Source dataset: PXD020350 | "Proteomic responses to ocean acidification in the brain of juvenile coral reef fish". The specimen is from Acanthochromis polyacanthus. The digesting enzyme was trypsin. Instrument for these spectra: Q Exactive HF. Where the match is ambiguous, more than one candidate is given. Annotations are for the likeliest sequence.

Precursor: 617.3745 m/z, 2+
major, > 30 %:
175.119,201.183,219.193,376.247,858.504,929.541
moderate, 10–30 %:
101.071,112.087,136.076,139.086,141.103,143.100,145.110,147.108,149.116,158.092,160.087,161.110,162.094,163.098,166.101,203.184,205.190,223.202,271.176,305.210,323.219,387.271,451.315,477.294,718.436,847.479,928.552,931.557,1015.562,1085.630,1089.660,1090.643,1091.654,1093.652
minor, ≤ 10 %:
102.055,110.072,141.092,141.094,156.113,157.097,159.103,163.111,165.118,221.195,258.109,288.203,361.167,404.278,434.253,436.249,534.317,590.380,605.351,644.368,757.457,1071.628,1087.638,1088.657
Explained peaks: 101.07 (Q immonium), 102.06 (E immonium), 112.09 (R-17 immonium), 158.09 (y1-17), 175.12 (y1), 271.18 (y2-17), 288.20 (y2), 305.21 (cleaved tag), 376.25 (b1), 387.27 (y3), 477.29 (b2), 590.38 (b3), 644.37 (y5), 718.44 (b4), 757.46 (y6), 847.48 (b5), 858.50 (y7), 928.55 (b6-18)
Ranking:
* [+304.2054]-ATIQEVLR (confident)
PTMs: an iTRAQ 8-plex tag on the N-terminus
Mass error: -4.1 ppm
Matched intensity: 30%
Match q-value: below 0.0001
Source protein: AP-2 complex subunit alpha (A0A3Q1FPB4)
Precursor neutral mass: 1232.734 Da